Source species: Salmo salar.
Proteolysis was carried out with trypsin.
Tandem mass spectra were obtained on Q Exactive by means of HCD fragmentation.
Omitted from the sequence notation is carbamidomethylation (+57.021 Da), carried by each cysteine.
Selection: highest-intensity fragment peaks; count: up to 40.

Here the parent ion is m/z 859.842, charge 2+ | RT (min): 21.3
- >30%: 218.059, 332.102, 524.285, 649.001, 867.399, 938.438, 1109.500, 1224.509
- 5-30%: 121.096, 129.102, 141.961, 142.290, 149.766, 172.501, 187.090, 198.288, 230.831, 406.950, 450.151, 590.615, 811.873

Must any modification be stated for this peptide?
Nope.

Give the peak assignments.
y4 at 524.285; y7 +NND at 867.399; y8 +A at 938.438; y10 +GN at 1109.500; y11 +D at 1224.509; b2 +CG at 218.059; b3 +N at 332.102

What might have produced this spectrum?
CGNYDGNANNDFTTR - 99%

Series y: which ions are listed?
y4, y7, y8, y10 and y11.

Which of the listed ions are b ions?
b2 and b3.

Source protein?
Mucin-5AC (LOC106587462, A0ABM3E1Z7), residues 1020 to 1034; it is shared, with other genes numbering 2.